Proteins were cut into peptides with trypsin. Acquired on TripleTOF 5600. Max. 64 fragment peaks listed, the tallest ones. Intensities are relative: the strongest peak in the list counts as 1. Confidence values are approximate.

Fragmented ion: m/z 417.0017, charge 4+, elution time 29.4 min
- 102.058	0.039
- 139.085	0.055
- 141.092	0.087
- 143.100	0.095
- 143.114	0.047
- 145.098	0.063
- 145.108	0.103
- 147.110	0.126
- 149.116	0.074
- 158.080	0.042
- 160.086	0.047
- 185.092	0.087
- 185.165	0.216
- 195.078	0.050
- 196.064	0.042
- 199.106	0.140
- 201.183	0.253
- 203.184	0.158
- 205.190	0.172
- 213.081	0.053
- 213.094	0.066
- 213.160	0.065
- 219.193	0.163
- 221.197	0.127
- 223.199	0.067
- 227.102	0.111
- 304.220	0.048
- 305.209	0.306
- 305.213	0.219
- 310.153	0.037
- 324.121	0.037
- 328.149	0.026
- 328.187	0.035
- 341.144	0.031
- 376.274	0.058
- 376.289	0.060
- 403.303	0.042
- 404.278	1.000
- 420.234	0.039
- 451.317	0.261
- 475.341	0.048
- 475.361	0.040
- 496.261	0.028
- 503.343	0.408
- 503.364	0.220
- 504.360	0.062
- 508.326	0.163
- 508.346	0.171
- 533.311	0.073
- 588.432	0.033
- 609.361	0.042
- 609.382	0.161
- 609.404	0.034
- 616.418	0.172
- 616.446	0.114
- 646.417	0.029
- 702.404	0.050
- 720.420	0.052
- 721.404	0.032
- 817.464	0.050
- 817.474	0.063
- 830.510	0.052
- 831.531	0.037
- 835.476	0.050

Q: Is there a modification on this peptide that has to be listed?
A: Yes. Modification list: an iTRAQ 8-plex tag on the N-terminus and an iTRAQ 8-plex tag on K10.

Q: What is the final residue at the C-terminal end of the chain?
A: Lysine, K.

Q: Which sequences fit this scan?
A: (+304.21)-VVIVDPETGK(+304.21)
Probability correct: 99%

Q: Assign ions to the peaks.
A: 305.209 whole tag | 328.149 int PET | 376.289 a1 | 404.278 b1 | 451.317 y1 | 503.343 b2 | 588.432 a3 | 609.382 y3 | 616.418 b3 | 720.420 y4-H2O | 721.404 y4-NH3 | 817.474 y5-H2O | 830.510 b5 | 835.476 y5

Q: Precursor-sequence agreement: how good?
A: m/z calculated: 417.0065. Resulting error: -11.6 ppm.

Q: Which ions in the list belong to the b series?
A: b1, b2, b3 and b5.

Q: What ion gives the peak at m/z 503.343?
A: Identity of m/z 503.343: b2 - the first 2 residues (VV), charge 1+.

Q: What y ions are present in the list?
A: y1, y3 and y5.